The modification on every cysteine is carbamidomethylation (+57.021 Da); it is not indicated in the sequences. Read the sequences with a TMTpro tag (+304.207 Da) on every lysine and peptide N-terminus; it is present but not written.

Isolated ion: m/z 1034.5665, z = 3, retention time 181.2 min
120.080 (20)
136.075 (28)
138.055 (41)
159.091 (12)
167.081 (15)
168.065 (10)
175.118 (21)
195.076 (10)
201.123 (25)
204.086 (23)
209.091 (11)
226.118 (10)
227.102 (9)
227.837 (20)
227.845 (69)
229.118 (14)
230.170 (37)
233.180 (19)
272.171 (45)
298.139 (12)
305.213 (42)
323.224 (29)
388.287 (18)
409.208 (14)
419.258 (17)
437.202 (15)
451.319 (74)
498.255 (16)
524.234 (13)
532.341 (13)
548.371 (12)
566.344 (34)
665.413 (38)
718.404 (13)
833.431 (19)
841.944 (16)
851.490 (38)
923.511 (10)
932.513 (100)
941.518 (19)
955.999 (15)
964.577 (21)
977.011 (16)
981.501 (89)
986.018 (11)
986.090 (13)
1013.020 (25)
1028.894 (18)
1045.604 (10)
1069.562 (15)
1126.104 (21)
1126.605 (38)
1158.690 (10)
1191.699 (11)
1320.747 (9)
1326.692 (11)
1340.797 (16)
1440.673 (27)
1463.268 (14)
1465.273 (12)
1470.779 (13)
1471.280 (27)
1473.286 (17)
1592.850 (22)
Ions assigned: y1 +K (451.319); y2 +D (566.344); y3 +V (665.413); y4 +W (851.490); y5 +L (964.577); y7 +NL (1191.699); y8 +E (1320.747); b1 +N (419.258); b2 +L (532.341); b4 +AD (718.404); b5 +D (833.431); b10(2+) (841.944); b12(2+) +VE (955.999); b13(2+) +N (1013.020); b14(2+) +L (1069.562); b15(2+) +L (1126.104); precursor-17(3+) (1028.894); W immonium (159.091); intact tag (305.213); b15(2+) iso1 (1126.605)
Suggested sequence: NLADDSSENKVENLLWVDK
Estimated confidence: 0.99
Mods: only the fixed ones | Chemical formula: C118[13C]21H224N28[15N]6O44 | Theoretical neutral mass: 3100.6862 Da | Precursor mass error: -2.8 ppm | Intensity explained: 33% | Backbone bonds with an ion: 13 of 18 | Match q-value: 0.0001 | Source protein: Replication factor C subunit 1 (RFC1, P35251) | Neutral mass: 3100.678 Da | Residues the ladder does not order: A3-D4, S6-K10

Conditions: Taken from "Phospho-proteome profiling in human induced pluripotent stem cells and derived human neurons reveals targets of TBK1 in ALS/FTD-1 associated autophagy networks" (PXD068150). The origin of the sample is Homo sapiens. The protein sample was treated with trypsin for digestion. Fragmentation type: HCD.